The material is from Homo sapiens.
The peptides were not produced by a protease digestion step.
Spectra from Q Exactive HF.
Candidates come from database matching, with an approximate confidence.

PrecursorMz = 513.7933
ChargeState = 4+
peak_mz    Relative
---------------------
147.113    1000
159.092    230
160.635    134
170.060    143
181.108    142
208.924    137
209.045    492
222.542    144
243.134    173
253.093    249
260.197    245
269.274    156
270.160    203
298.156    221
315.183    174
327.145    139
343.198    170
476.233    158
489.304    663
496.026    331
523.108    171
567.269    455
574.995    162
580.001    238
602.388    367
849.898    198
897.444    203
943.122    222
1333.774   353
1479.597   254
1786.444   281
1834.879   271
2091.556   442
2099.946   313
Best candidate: KWHDKQYKKAHLGTALK
Reliability: 0.90
Mods: none
Bonds covered: 6 of 16
From protein: Small ribosomal subunit protein uS12 (RPS23, P62266)
Protein's organism: Homo sapiens
Observed mass: 2051.144 Da
Interpreted peaks:
| m/z | ion |
|---|---|
| 147.113 | y1+ |
| 159.092 | imm W |
| 260.197 | y2+ |
| 298.156 | b2-NH3+ |
| 315.183 | b2+ |
| 343.198 | int(LGTA) |
| 489.304 | y5+ |
| 567.269 | b4+ |
| 580.001 | y15+++ |
| 602.388 | y6+ |